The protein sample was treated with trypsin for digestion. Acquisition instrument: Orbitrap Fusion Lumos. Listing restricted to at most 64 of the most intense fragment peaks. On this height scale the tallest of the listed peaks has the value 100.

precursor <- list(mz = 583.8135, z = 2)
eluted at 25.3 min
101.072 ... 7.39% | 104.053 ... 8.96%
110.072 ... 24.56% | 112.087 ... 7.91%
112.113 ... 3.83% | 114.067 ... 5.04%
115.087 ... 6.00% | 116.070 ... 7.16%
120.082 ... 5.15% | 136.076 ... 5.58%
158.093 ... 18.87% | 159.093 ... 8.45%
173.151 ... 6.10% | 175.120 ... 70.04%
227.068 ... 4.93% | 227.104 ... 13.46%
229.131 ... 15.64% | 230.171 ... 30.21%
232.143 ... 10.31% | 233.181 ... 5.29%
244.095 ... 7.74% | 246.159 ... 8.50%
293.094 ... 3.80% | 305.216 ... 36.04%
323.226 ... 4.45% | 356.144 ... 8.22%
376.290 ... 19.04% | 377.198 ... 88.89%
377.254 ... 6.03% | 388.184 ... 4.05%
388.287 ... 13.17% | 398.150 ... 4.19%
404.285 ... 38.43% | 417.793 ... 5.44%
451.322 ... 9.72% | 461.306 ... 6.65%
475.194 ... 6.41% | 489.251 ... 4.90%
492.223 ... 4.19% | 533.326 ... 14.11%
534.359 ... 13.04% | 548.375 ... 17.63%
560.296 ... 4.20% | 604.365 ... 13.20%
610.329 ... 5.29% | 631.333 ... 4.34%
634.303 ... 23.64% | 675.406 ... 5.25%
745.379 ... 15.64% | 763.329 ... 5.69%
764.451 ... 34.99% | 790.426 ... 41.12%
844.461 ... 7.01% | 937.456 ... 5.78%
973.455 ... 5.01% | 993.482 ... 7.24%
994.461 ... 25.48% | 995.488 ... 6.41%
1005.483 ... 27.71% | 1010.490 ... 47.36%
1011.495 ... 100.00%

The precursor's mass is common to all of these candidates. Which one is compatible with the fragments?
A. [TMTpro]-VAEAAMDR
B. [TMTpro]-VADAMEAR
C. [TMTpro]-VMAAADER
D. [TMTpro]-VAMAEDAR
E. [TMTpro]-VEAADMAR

Result: E, [TMTpro]-VEAADMAR.

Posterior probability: 0.99
Peak annotations: y1 175.120, y2 246.159, y3 377.198, y4 492.223, y6 634.303, y7 763.329, b1 404.285, b2 533.326, b3 604.365, b4 675.406, b5 790.426, y1-NH3 158.093, y2-NH3 229.131, y4-NH3 475.194, a1 376.290, imm(M) 104.053, imm(R-NH3) 112.087, cleaved tag 305.216